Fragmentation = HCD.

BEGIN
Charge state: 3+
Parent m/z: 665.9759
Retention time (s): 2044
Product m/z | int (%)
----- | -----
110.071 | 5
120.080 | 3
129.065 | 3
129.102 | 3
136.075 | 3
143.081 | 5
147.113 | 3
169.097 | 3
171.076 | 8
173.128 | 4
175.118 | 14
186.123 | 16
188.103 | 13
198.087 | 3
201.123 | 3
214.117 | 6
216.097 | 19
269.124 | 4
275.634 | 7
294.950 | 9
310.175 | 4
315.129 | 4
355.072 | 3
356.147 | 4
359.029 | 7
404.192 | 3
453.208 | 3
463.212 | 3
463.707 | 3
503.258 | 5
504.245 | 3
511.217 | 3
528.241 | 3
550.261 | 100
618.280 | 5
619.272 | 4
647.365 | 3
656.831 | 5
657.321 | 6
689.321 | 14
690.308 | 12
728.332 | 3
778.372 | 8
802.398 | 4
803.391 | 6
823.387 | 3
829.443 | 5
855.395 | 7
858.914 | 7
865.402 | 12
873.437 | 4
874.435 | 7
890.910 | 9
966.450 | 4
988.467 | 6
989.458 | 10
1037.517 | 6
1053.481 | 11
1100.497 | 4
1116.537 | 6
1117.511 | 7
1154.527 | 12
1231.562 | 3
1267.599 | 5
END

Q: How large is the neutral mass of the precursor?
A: (m/z − 1.00728) × 3 = 1994.906 Da.

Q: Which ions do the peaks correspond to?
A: y1 at 175.118, y3 at 453.208, y4 at 550.261, y4^2 at 275.634, y6 at 778.372, y7 at 865.402, y8 at 966.450, y9 at 1053.481, y10 at 1154.527, y15^2 at 855.395, y16^2 at 890.910, b2 at 216.097, y15-64^2 at 823.387, y16-64^2 at 858.914, b2-18 at 198.087, b3-18 at 269.124, b6-64 at 528.241, b7-18^2 at 356.147, b9-18^2 at 463.212, b9-17^2 at 463.707, a2 at 188.103, int(SL-28) at 173.128, int(SL) at 201.123, imm H at 110.071, imm Y at 136.075

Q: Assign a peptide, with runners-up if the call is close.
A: NTAM[Oxidation]ASHLTSTSLDPYDR (confidence 0.99)